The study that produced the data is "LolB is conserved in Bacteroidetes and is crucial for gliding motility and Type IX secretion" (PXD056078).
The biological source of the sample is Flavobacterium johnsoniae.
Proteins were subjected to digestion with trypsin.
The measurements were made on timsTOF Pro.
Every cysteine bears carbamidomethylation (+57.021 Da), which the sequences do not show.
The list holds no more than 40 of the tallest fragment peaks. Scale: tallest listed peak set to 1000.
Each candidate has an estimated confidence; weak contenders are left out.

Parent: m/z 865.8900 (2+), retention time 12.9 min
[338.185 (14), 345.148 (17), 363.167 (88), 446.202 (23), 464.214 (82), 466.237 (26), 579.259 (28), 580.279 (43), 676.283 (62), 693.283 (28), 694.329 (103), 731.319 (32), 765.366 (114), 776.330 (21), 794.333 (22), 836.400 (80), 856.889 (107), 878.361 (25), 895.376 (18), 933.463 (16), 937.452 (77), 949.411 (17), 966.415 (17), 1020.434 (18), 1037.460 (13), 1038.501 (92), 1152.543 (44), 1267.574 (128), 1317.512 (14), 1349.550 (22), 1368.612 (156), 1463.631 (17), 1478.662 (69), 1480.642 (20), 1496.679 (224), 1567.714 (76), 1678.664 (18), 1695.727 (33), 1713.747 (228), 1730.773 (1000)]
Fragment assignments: y2 = 338.19, y3 = 466.24, y4 = 580.28, y5 = 694.33, y6 = 765.37, y7 = 836.40, y8 = 937.45, y9 = 1038.50, y10 = 1152.54, y11 = 1267.57, y12 = 1368.61, y13 = 1496.68, y14 = 1567.71, b3 = 363.17, b4 = 464.21, b6 = 693.28, b7 = 794.33, b8 = 895.38, b9 = 966.42, b10 = 1037.46, y13-H2O = 1478.66, b4-H2O = 446.20, b7-H2O = 776.33, b8-NH3 = 878.36, b10-NH3 = 1020.43, prec-H2O++ = 856.89, prec = 1730.77
Match: YAQTN[Deamidated]NTTAANNQYR [0.98]
Mods: deamidation on N5; Molecular formula: C71H107N23O28; Error: -0.1 ppm; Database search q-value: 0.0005; From protein: Vitellogenin II (SAMN05444388_102518, A0A1M5JG88); Taxon: Flavobacterium johnsoniae; Observed mass: 1729.765 Da